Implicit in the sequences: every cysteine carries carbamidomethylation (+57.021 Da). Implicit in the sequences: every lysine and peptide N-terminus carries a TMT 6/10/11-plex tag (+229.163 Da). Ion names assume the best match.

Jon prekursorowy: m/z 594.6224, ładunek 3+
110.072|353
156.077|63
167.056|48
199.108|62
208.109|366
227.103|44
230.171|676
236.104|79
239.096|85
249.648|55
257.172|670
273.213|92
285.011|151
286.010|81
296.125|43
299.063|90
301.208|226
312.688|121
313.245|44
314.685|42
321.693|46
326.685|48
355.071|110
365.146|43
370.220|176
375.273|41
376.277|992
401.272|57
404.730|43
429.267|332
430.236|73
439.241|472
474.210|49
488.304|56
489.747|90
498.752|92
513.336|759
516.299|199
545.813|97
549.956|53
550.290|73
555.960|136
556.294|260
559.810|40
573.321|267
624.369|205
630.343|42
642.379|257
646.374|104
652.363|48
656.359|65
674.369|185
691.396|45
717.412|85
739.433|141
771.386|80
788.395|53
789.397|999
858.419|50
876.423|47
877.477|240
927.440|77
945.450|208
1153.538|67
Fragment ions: 376.277 -> y1, 513.336 -> y2, 257.172 -> y2^2+, 642.379 -> y3, 321.693 -> y3^2+, 739.433 -> y4, 370.220 -> y4^2+, 301.208 -> b1, 429.267 -> b2, 516.299 -> b3, 573.321 -> b4, 674.369 -> b5, 789.397 -> b6, 876.423 -> b7, 624.369 -> y3-H2O, 312.688 -> y3-H2O^2+, 404.730 -> y5-H3PO4^2+, 556.294 -> b4-NH3, 656.359 -> b5-H2O, 771.386 -> b6-H2O, 858.419 -> b7-H2O, 945.450 -> b8-H3PO4, 273.213 -> a1, 401.272 -> a2, 488.304 -> a3, 646.374 -> a5, 199.108 -> int(PE-CO), 227.103 -> int(PE), 110.072 -> immonium H, 230.171 -> whole tag
Putative peptide: AQSGTDSS(ph)PEHK
Certainty: strong, 95%
Modified residues: phosphorylation on S8
Chemical formula: C65[13C]8H119N18[15N]2O29P
Monoisotopic mass: 1780.8399 Da
Intensity explained: 71%

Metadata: The sample is from Mus musculus. Recorded for this sample: strain: C57BL/6J; material: pancreatic islets.